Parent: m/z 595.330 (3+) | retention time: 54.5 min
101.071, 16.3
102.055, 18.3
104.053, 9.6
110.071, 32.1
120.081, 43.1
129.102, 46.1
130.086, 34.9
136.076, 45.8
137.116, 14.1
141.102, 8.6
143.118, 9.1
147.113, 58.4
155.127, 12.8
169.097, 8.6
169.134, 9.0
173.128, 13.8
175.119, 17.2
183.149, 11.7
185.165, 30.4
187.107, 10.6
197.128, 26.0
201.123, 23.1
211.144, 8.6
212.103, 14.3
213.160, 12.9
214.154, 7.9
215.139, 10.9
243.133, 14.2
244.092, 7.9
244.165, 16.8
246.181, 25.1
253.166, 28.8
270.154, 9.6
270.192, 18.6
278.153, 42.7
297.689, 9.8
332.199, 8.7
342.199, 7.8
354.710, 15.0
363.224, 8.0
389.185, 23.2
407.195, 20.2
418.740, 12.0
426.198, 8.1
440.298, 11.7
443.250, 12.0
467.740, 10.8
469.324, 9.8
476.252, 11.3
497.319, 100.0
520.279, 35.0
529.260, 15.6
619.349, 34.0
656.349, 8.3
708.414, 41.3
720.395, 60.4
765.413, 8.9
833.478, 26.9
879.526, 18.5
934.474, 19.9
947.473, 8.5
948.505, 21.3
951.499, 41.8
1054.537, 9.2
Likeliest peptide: LRLGGPNQDLTVLEMK (0.99)
Modified residues: none; Molecular formula: C77H134N22O24S; Measured neutral mass: 1782.968 Da; Order taken from the database: L1-R2, L3-G4
Peak annotations: 101.071 is imm Q | 102.055 is imm E | 104.053 is imm M | 129.102 is y1-H2O+ | 130.086 is y1-NH3+ | 147.113 is y1+ | 173.128 is int TV-CO | 185.165 is int VL-CO | 197.128 is int LT-H2O | 201.123 is int TV | 212.103 is int PN | 213.160 is int VL | 215.139 is int LT | 243.133 is int LE | 244.092 is int QD | 253.166 is b2-NH3+ | 270.192 is b2+ | 278.153 is y2+ | 297.689 is b6++ | 342.199 is int VLE | 354.710 is b7++ | 389.185 is y3-H2O+ | 407.195 is y3+ | 418.740 is b8++ | 440.298 is b4+ | 443.250 is int TVLE | 467.740 is b9-NH3++ | 469.324 is a5+ | 476.252 is b9++ | 497.319 is b5+ | 520.279 is y4+ | 619.349 is y5+ | 708.414 is b7+ | 720.395 is y6+ | 833.478 is y7+ | 934.474 is b9-NH3+ | 948.505 is y8+ | 951.499 is b9+

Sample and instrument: The sample under study is from Homo sapiens. Sample conditions: strain: HEK293; material: cells; extract: total proteome; method: SILAC labelling; fraction: 07. Enzyme: trypsin. Spectra were acquired by HCD fragmentation.